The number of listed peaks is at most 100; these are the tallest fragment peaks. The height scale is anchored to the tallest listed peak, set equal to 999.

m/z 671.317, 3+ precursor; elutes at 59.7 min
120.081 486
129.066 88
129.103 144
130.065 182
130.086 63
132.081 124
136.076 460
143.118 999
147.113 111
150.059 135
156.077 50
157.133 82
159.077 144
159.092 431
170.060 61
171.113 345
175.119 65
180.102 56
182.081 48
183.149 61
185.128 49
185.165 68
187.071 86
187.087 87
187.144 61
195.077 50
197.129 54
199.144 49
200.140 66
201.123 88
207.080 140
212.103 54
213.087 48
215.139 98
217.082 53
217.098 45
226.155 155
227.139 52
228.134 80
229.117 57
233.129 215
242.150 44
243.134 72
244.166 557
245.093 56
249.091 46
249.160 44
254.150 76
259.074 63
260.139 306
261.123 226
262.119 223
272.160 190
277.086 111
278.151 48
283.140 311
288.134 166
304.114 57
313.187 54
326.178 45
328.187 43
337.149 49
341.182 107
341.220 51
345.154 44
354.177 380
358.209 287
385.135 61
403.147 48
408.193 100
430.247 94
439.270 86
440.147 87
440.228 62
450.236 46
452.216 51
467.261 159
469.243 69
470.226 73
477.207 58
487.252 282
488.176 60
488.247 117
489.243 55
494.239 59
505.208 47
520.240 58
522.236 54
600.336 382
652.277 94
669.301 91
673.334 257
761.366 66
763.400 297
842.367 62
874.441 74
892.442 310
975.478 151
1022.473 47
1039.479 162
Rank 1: GITWGEDTLM(+15.99)EYLENPK
Reliability: 99%
Molecular formula: C89H134N20O31S
Calculated monoisotopic mass: 2010.9245 Da
Explained intensity: 57%
Source protein: Cytochrome c, somatic (Cycs, P62897)
Residues: 57-73
Taxon: Mus musculus
Order not fixed by the main ion series: G1-I2, W4-L9
Peak labels:
  147.113 y1
  244.166 y2
  358.209 y3
  487.252 y4
  600.336 y5
  763.400 y6
  892.442 y7
  1039.479 y8
  520.240 y8++
  171.113 b2
  272.160 b3
  129.103 y1-H2O
  130.086 y1-NH3
  226.155 y2-H2O
  227.139 y2-NH3
  341.182 y3-NH3
  469.243 y4-H2O
  470.226 y4-NH3
  975.478 y8-CH4SO
  488.247 y8-CH4SO++
  254.150 b3-H2O
  440.228 b4-H2O
  842.367 b8-H2O
  143.118 a2
  159.077 internal GE-CO
  187.071 internal GE
  187.144 internal IT-CO
  197.129 internal IT-H2O
  212.103 internal NP
  215.139 internal IT
  217.082 internal DT
  243.134 internal LE
  249.091 internal M(+15.99)E-CO
  259.074 internal M(+15.99)E-H2O
  260.139 internal TW-CO
  277.086 internal M(+15.99)E
  288.134 internal TW
  345.154 internal TWG
  403.147 internal GEDT
  440.147 internal M(+15.99)EY
  488.176 internal WGED
  136.076 imm. Y
  159.092 imm. W

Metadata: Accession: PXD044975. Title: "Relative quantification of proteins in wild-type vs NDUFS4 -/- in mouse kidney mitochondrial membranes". organism=Mus musculus. Sample conditions: material: kidney mitochondrial membranes; genotype: Ndufs4 knockout (-/-); health: Leigh syndrome model; time: age 4-5 weeks. Peptides were produced with trypsin as the protease. The fragmentation method was HCD, and the measurements were made on Q Exactive HF.